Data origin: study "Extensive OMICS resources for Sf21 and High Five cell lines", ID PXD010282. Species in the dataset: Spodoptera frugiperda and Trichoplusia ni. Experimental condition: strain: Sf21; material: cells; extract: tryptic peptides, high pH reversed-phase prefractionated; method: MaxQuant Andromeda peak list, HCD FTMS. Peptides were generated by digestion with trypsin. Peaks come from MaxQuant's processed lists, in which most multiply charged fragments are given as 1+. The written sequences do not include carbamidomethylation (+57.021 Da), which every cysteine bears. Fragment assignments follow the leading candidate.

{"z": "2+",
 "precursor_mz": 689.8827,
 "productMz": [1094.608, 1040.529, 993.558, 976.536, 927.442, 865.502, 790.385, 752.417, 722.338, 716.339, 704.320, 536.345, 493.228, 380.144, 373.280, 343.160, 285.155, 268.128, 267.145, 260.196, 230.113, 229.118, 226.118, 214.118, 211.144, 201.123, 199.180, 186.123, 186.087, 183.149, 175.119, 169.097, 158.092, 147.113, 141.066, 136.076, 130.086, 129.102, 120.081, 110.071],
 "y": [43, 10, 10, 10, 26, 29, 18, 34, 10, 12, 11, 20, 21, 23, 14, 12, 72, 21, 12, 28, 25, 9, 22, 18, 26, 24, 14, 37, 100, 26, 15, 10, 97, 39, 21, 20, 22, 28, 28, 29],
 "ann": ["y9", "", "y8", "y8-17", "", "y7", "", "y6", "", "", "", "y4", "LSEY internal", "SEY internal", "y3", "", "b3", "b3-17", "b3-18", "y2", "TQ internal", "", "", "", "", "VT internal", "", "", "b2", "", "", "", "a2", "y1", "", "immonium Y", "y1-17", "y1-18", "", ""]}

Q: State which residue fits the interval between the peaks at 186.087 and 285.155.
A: Taking the difference yields 99.068, in agreement with valine (V), residue mass 99.068.

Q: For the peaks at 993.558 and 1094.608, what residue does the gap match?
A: The interval measures 101.050 and matches threonine (T), residue mass 101.048.

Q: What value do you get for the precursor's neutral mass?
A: 1377.751 Da, obtained as 2 × (m/z − 1.00728).

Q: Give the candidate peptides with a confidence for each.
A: NAVTQLSEYILK [high]

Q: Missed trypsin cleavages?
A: The peptide contains none.

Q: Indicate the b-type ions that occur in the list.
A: b2 and b3.